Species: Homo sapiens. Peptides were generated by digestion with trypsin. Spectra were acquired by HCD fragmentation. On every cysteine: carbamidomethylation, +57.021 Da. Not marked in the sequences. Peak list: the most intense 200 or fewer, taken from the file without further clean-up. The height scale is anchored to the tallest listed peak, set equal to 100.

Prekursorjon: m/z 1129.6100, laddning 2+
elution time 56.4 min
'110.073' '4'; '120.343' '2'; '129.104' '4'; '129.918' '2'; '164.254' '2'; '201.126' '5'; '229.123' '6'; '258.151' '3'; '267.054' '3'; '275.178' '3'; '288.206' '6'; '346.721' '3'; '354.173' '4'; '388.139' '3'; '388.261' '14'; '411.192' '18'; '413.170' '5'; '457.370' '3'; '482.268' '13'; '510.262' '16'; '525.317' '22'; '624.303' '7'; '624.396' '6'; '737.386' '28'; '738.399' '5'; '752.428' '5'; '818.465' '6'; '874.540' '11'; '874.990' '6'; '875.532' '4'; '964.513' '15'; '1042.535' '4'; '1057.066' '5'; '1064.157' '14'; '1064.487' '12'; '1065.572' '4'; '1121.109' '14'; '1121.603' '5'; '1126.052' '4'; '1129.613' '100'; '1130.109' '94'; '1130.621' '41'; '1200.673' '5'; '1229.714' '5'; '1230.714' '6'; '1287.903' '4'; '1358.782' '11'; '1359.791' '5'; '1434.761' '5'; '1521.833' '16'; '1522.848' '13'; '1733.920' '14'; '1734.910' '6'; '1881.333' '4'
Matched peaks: 275.18: y2 +QK; 388.26: y3 +L; 525.32: y4 +H; 624.40: y5 +V; 874.54: y7 +HL; 1229.71: y10 +VQQ; 1358.78: y11 +E; 1521.83: y12 +Y; 874.99: y14(2+) +NL; 354.17: b3 +[Gln->pyro-Glu]-QEL; 411.19: b4 +G; 510.26: b5 +V; 624.30: b6 +N; 737.39: b7 +L; 1733.92: b15; 129.10: y1-H2O; 258.15: y2-NH3; 752.43: y12-H2O(2+); 1065.57: y18-NH3(2+); 482.27: a5; 1121.11: prec-NH3(2+); 1129.61: prec(2+); 110.07: imm(H); 1121.60: prec-NH3(2+) M+1; 1130.11: prec(2+) M+1; 1130.62: prec(2+) M+2; 1230.71: y10 M+1; 1359.79: y11 M+1; 1522.85: y12 M+1; 1734.91: b15 M+1
Matches:
1. [Gln->pyro-Glu]-QELGVNLYEVQQHLVHLQK	99%
Theoretical neutral mass: 2257.1855 Da
Error: +8.8 ppm
Explained intensity: 80%
Observed mass: 2257.205 Da